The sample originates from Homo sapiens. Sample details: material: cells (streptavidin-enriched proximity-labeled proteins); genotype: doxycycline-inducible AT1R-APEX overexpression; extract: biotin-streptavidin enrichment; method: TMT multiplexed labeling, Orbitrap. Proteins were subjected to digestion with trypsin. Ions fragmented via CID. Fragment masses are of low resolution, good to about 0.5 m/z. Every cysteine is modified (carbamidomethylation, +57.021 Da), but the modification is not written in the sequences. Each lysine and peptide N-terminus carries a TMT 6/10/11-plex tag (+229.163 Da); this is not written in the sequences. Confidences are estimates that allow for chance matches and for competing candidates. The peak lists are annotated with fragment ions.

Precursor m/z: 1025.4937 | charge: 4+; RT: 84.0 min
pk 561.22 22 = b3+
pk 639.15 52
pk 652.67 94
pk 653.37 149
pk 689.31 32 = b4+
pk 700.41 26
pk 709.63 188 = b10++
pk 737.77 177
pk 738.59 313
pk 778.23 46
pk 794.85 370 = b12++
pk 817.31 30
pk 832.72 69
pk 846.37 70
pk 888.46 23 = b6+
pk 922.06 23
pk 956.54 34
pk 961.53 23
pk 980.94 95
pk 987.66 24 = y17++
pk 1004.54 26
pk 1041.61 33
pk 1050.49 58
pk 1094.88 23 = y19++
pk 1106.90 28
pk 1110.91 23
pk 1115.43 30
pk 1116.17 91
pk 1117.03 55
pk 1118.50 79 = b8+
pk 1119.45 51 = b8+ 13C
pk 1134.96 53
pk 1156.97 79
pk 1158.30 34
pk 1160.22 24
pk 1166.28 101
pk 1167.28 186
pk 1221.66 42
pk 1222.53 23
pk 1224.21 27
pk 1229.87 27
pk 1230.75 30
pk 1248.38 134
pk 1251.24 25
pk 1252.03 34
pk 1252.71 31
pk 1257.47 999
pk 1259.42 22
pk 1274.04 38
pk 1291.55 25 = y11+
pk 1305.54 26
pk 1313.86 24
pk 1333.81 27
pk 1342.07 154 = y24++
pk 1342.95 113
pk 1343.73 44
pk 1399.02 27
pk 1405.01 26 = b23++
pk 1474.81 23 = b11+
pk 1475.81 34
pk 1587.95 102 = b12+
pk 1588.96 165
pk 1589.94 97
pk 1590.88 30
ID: EAMQQADDWLGIPQVITPEEIVDPNVDEHSVMTY
Confidence: highly likely
Also possible: n/a
Formula: C177[13C]4H277N42[15N]O61S2; Intensity explained: 22%; Bonds covered: 10 of 33; Taxon: Homo sapiens; Peptide ends: one end was not made by the enzyme; Order not shown by the fragments: E1-M3, Q5-A6, W9-L10, P13-V15, I16-T17, P18-D23, P24-Y34